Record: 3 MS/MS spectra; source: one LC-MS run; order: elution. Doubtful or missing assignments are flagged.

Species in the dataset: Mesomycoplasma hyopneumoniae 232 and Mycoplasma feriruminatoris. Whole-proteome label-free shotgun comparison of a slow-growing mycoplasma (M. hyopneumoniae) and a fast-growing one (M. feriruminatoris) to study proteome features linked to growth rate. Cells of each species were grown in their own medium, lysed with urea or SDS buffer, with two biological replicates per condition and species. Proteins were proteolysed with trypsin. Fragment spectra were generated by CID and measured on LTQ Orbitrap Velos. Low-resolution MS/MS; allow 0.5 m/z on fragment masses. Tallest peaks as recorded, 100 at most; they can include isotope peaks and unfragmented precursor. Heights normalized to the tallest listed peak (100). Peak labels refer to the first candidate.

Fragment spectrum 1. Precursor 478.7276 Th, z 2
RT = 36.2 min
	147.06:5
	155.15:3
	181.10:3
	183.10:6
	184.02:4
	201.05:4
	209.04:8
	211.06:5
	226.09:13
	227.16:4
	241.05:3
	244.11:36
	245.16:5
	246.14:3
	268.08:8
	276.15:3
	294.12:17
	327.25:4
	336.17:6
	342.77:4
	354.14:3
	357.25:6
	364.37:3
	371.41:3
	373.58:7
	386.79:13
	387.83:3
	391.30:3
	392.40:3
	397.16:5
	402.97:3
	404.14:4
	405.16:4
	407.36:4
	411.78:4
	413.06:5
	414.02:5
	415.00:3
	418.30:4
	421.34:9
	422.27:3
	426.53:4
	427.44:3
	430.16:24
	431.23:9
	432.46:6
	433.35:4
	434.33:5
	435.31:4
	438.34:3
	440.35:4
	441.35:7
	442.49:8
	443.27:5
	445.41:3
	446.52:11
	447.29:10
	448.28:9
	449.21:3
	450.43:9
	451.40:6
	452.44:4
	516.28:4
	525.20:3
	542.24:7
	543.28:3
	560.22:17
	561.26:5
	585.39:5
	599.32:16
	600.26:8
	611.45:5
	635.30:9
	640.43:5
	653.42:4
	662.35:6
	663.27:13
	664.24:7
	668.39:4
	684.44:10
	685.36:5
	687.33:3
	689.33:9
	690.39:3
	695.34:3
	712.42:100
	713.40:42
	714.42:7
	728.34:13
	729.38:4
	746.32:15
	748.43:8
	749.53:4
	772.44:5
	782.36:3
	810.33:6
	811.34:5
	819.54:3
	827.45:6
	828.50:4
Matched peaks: none made
Candidates, best first: unidentified

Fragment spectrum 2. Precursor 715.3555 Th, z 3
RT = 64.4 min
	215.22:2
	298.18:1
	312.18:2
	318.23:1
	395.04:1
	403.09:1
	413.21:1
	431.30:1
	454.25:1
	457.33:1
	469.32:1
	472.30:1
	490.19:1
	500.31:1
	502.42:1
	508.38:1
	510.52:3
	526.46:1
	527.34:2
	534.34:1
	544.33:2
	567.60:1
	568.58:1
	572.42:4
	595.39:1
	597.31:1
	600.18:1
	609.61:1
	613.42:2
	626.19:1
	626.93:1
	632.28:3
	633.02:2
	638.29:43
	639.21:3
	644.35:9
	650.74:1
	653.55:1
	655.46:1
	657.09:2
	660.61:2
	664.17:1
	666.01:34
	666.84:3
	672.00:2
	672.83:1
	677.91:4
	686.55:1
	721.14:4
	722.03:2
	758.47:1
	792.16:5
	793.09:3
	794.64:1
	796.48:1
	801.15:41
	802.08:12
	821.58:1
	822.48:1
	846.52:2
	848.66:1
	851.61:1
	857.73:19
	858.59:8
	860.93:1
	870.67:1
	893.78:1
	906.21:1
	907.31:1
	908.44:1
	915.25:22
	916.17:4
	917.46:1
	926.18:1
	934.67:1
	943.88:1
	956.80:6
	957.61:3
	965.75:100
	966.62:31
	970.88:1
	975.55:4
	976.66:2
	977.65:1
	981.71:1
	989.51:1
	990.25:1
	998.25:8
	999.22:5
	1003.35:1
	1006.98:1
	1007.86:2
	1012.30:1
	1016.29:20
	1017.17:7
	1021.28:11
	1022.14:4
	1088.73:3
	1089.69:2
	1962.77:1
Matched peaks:
  215.22 b2
  544.33 b5
  638.29 y17-H2O^3+
  644.35 y17^3+
  677.91 y18^3+
  721.14 y13^2+
  801.15 y14^2+
  846.52 y7
  857.73 y15^2+
  915.25 y16^2+
  965.75 y17^2+
  975.55 y8
  976.66 y8 iso1
  1016.29 y18^2+
  1088.73 y9
  1089.69 y9 iso1
Candidates, best first:
1. ITTDLC[Carbamidomethyl]GGTHIENTELLEK	99%
Molecular formula: C90H150N24O34S | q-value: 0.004 | Protein: Alanine--tRNA ligase (alaS, Q601M2) | Organism: Mesomycoplasma hyopneumoniae | Residues whose order the peaks leave open: G7-H10, N13-K19

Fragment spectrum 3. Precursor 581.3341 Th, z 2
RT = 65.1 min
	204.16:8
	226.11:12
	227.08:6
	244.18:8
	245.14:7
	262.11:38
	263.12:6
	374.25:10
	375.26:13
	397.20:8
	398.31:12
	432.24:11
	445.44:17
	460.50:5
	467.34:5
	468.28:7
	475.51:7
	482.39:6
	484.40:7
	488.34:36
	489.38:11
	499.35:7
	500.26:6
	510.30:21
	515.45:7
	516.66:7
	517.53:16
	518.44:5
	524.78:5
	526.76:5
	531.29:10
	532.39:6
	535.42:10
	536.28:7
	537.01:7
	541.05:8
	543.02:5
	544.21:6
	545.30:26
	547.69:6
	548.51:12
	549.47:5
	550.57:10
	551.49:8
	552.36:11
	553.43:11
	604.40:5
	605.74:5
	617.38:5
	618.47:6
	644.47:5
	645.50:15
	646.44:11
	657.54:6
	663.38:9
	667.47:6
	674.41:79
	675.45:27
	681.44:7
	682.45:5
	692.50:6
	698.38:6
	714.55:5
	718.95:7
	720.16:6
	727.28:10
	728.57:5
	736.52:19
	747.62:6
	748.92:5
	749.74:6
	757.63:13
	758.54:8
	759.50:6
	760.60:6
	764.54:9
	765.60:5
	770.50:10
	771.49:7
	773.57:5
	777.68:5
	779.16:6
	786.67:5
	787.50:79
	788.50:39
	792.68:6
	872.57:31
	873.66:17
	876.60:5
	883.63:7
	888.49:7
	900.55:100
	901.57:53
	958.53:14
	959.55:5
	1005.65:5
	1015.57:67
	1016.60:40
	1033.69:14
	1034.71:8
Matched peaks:
  244.18 y2-H2O
  262.11 y2
  375.26 y3
  398.31 b3
  488.34 y4
  489.38 y4 iso1
  545.30 b4
  617.38 y5
  674.41 b5
  675.45 b5 iso1
  764.54 y6
  765.60 y6 iso1
  770.50 b6-NH3
  787.50 b6
  788.50 b6 iso1
  900.55 b7
  901.57 b7 iso1
  1005.65 y8
  1015.57 b8
  1016.60 b8 iso1
Candidates, best first:
1. RIQFELIDK	95%
Molecular formula: C53H88N14O15 | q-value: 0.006 | Protein: DNA topoisomerase (ATP-hydrolyzing) (gyrB, Q601D2) | Organism: Mesomycoplasma hyopneumoniae | Residues whose order the peaks leave open: I2-Q3